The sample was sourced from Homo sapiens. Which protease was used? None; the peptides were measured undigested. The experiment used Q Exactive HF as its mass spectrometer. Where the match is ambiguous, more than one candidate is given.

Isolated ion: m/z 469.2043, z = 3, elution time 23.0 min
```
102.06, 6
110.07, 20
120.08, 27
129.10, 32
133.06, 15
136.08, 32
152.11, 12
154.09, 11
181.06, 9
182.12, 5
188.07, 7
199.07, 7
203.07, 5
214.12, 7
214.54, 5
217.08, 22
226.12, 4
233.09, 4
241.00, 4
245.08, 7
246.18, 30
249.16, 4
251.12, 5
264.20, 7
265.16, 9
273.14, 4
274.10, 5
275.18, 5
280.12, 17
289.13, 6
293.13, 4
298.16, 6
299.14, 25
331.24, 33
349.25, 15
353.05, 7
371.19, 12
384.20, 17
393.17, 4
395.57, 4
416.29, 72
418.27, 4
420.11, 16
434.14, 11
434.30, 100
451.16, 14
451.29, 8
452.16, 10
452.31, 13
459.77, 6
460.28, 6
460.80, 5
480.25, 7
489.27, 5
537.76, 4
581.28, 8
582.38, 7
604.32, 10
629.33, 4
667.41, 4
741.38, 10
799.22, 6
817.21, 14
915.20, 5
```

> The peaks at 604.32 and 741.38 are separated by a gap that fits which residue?
Spacing 137.06 -> histidine (H), residue mass 137.06.

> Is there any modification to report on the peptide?
None to report.

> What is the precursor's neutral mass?
The expression (m/z − 1.00728) × 3 evaluates to 1404.591 Da.

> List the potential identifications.
DESDAFHDNLRS
Confidence: 99%

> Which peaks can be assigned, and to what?
imm E (102.06); imm H (110.07); imm F (120.08); a2 (217.08); b2 (245.08); y6^2 (371.19); y8^2 (480.25); y9^2 (537.76); y10^2 (581.28); y5 (604.32); y6 (741.38)

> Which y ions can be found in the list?
y5, y6, y8, y9 and y10.

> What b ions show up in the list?
b2.

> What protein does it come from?
Serglycin (SRGN, P10124), residues 124 to 135.

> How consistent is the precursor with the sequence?
A theoretical m/z of 469.2041 puts the error at +0.3 ppm.